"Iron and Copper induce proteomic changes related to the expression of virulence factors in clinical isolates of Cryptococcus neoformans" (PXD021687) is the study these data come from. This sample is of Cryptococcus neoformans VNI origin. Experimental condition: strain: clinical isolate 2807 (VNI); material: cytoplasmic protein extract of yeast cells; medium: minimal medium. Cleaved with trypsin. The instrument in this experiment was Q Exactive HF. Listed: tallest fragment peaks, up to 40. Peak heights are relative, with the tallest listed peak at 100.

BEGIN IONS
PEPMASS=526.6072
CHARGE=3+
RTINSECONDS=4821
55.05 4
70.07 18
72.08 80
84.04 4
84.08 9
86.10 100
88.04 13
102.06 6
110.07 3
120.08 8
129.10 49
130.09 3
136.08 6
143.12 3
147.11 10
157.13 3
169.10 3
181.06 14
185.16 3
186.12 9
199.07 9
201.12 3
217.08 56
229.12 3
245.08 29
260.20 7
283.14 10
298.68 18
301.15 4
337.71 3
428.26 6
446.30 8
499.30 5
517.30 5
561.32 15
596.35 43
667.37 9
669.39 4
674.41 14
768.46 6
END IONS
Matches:
1) DEDGKPYVLDSVLK, high, 99%
Chemical formula: C70H112N16O25
Precursor mass error: +0.8 ppm
Matched intensity: 76%
Bonds covered: 7 of 13
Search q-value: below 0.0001
Protein: Aspartate aminotransferase (CNAG_06026, J9W2B5)
Position in protein: 43-56
Neutral mass: 1576.800 Da
Stretches of unproven order: D1-E2, D3-K5, P6-V8, S11-V12
Assigned peaks:
y1: 147.11
y2: 260.20
y4: 446.30
y5: 561.32
y6: 674.41
y6^2: 337.71
y9^2: 517.30
y12^2: 667.37
b2: 245.08
y1-H2O: 129.10
y1-NH3: 130.09
a1: 88.04
a2: 217.08
int GK: 186.12
int LD-CO: 201.12
int LD: 229.12
int DGK: 301.15
P immonium: 70.07
V immonium: 72.08
E-H2O immonium: 84.04
K-NH3 immonium: 84.08
L/I immonium: 86.10
E immonium: 102.06
Y immonium: 136.08